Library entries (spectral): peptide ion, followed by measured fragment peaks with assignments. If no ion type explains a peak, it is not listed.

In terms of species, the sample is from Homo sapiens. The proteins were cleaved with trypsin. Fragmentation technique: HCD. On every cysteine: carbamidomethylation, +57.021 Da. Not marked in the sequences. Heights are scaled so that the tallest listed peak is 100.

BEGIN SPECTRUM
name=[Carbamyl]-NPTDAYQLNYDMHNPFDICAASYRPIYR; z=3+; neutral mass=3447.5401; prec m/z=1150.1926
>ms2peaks
212.103=4 = int. NP
296.124=9 = int. PTD-H2O
314.135=21 = int. PTD
385.170=27 = int. PTDA
454.156=9 = b4-NH3+
471.180=15 = b4+
477.760=4 = y7++
513.279=7 = y8++
525.194=15 = b5-NH3+
542.219=16 = b5+
548.235=13 = int. PTDAY
548.320=8 = y4+
628.813=11 = y10++
676.290=24 = int. PTDAYQ
685.355=45 = y11++
742.870=10 = y12++
864.929=63 = y14++
921.951=32 = y15++
990.480=23 = y16++
1031.801=4 = y25+++
1056.000=61 = y17++
1097.837=100 = y27+++
1113.511=31 = y18++
1144.521=25 = parent-NH3+++
1195.046=23 = y19++
1243.564=10 = y20-NH3++
1252.074=72 = y20++
1308.621=56 = y21++
1363.628=10 = y22-H2O++
1364.134=19 = y22-NH3++
1372.638=41 = y22++
1445.660=7 = y23-NH3++
1454.168=39 = y23++
1489.701=22 = y24++
1490.645=18 = b25-H2O++
1597.722=12 = y26++
END SPECTRUM
Probability correct: 99%

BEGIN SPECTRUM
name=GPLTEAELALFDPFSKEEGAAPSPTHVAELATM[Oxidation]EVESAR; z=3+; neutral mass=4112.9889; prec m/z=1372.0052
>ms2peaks
110.072=13 = H immonium
120.081=13 = F immonium
127.087=19 = a2+
155.081=20 = b2+
158.093=7 = y1-NH3+
175.119=29 = y1+
183.149=22 = int. PL-CO
185.092=8 = int. PS
197.128=7 = int. LT-H2O
201.087=12 = int. EA
211.144=9 = int. PL
213.087=11 = int. DP
215.139=9 = int. LT
216.134=7 = int. SK
231.098=11 = int. TE
246.156=9 = y2+
250.155=10 = b3-H2O+
268.165=14 = b3+
284.124=9 = int. TEA-H2O
294.181=29 = int. PLT-H2O
302.134=9 = int. TEA
312.190=11 = int. PLT
314.174=8 = int. AEL
333.188=56 = y3+
351.202=20 = b4-H2O+
369.214=11 = b4+
441.236=9 = int. PLTE
462.232=40 = y4+
480.245=17 = b5-H2O+
498.254=12 = b5+
551.283=20 = b6-H2O+
561.299=40 = y5+
569.294=14 = b6+
619.322=11 = int. PSPTHV
680.325=20 = b7-H2O+
690.345=23 = y6+
698.336=22 = b7+
773.380=7 = y7-CH4SO+
779.880=10 = y14++
793.409=24 = b8-H2O+
811.419=34 = b8+
837.377=9 = y7+
864.446=22 = b9-H2O+
874.427=11 = y8-CH4SO+
878.931=25 = y16++
882.456=53 = b9+
938.422=20 = y8+
938.973=19 = y18-CH4SO++
945.465=13 = y9-CH4SO+
961.968=8 = y18-H2O++
970.973=100 = y18++
977.531=15 = b10-H2O+
995.541=47 = b10+
1006.492=28 = y19++
1009.462=24 = y9+
1058.546=10 = y10-CH4SO+
1070.522=26 = y21++
1087.538=13 = b21++
1122.547=18 = y10+
1124.590=8 = b11-H2O+
1135.043=8 = y22++
1142.610=22 = b11+
1251.590=10 = y11+
1257.638=46 = b12+
1322.628=25 = y12+
1347.162=7 = b26++
1350.670=83 = parent-CH4SO+++
1366.001=20 = parent-H2O+++
1396.696=13 = b27++
1397.191=35 = y27-CH4SO++
1421.696=10 = y13+
1429.188=56 = y27++
1486.704=14 = y28++
1560.242=15 = y29++
1616.785=12 = y30++
1652.302=10 = y31++
1940.949=8 = y18+
END SPECTRUM
Probability correct: 99%